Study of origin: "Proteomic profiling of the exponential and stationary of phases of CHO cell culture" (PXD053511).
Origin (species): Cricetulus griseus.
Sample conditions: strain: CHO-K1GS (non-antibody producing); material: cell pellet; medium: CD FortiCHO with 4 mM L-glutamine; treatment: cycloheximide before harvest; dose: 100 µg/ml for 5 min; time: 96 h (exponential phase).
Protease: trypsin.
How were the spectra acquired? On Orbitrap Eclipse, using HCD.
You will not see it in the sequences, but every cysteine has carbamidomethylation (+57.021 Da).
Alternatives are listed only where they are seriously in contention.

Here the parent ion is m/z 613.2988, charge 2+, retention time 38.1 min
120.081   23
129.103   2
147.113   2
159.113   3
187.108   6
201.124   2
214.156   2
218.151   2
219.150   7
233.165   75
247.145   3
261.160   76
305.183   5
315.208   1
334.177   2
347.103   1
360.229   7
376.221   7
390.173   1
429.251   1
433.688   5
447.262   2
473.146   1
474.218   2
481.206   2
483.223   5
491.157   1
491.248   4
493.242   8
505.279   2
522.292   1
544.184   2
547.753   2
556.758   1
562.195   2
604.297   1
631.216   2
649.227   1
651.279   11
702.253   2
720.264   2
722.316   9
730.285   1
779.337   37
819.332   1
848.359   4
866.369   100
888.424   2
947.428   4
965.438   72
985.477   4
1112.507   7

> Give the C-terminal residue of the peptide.
Lysine (K)

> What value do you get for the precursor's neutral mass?
Evaluating 2 × (m/z − 1.00728) gives 1224.583 Da.

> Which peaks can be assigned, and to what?
147.113,y1 +K
218.151,y2 +A
305.183,y3 +S
376.221,y4 +A
491.248,y5 +D
651.279,y6 +C
722.316,y7 +A
779.337,y8 +G
390.173,y8++
866.369,y9 +S
433.688,y9++
965.438,y10 +V
483.223,y10++
1112.507,y11 +F
556.758,y11++
261.160,b2 +LF
360.229,b3 +V
447.262,b4 +S
129.103,y1-H2O
201.124,y2-NH3
474.218,y5-NH3
848.359,y9-H2O
947.428,y10-H2O
547.753,y11-H2O++
429.251,b4-H2O
233.165,a2
604.297,precursor-H2O++
159.113,internal VS-CO
187.108,internal VS
219.150,internal FV-CO
247.145,internal FV
334.177,internal FVS
347.103,internal ACD
120.081,imm F

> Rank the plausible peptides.
LFVSGACDASAK
ID confidence: near certain